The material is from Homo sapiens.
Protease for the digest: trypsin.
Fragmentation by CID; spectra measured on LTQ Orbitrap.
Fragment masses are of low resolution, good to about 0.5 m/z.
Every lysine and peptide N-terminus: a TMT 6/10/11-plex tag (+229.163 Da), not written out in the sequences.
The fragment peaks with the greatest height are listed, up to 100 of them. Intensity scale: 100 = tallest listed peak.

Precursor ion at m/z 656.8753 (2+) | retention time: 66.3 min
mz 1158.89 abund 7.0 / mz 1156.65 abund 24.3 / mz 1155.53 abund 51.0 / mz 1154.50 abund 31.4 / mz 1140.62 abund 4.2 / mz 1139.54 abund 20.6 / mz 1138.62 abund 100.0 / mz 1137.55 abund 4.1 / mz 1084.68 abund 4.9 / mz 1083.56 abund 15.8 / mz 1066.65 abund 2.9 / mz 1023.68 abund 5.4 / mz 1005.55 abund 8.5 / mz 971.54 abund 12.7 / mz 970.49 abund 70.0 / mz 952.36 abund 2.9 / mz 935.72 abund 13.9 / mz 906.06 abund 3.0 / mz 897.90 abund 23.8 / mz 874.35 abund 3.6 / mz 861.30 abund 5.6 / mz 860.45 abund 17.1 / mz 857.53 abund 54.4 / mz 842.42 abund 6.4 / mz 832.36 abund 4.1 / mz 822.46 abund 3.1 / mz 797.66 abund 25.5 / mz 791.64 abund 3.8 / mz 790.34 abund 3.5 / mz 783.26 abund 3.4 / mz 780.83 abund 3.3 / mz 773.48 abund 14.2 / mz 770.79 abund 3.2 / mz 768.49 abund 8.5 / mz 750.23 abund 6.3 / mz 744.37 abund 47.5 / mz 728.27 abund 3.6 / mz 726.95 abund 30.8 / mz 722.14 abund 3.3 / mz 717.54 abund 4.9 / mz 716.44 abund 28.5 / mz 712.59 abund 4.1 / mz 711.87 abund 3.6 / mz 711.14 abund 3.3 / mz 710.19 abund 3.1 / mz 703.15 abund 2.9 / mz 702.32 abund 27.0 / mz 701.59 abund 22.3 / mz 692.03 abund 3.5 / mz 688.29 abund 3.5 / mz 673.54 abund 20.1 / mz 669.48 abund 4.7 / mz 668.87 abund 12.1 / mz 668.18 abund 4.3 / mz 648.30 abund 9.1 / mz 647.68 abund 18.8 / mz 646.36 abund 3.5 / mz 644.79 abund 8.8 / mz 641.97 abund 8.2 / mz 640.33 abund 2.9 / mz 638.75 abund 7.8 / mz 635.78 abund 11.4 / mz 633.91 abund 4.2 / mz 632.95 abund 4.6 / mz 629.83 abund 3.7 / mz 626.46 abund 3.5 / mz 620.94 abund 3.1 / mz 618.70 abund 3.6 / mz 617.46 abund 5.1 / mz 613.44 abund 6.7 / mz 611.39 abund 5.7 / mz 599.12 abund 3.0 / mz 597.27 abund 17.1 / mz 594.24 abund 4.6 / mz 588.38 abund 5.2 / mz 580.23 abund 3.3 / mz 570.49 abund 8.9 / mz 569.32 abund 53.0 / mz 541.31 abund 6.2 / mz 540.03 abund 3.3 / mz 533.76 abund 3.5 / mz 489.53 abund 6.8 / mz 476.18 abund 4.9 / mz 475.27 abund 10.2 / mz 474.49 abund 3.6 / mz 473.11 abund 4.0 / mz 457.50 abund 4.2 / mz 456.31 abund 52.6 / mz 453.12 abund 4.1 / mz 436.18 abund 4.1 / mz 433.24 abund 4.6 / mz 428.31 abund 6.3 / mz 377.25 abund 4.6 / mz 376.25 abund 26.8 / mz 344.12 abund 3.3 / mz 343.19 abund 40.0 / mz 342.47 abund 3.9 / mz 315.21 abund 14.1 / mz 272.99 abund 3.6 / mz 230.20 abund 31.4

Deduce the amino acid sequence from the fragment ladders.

The neutral mass of the precursor (m/z 656.8753, 2+) is 1311.736 Da.

y ladder from the C-terminus, baseline water + proton = 19.018:
y? 453.12: +434.10 = a stretch that the mass alone does not identify
y? 597.27: +144.15 = tentatively G + S, order unknown
y? 744.37: +147.10 = F
y? 857.53: +113.16 = L/I
y? 970.49: +112.96 = L/I
From the end of the y ladder to the whole peptide (MH+): 342.25 = L/I with the terminal +229.16

b series, read from the N-terminus, starting from a proton (1.007):
b1 343.19: +342.18 = L/I with the terminal +229.16
b2 456.31: +113.12 = L/I
b3 569.32: +113.01 = L/I
b4 716.44: +147.12 = F
b5 773.48: +57.04 = G
b6 860.45: +86.97 = S
b7 1023.68: +163.23 = Y
b8 1138.62: +114.94 = D
How far from the last b ion to MH+ minus water? 156.11 = R

Answer: the peptide is LLIFGSYDR, with calculated mass 1311.739 Da. Note that the steps do not separate L from I.

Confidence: 0.99
Fragment matches: 453.12 -> y3 | 597.27 -> y5 | 744.37 -> y6 | 857.53 -> y7 | 970.49 -> y8 | 343.19 -> b1 | 456.31 -> b2 | 569.32 -> b3 | 716.44 -> b4 | 773.48 -> b5 | 860.45 -> b6 | 1023.68 -> b7 | 1138.62 -> b8 | 436.18 -> y3-NH3 | 580.23 -> y5-NH3 | 842.42 -> b6-H2O | 1005.55 -> b7-H2O | 315.21 -> a1 | 428.31 -> a2 | 541.31 -> a3 | 647.68 -> precursor-H2O 2+ | 457.50 -> b2 M+1 | 570.49 -> b3 M+1 | 717.54 -> b4 M+1 | 861.30 -> b6 M+1 | 971.54 -> y8 M+1 | 1139.54 -> b8 M+1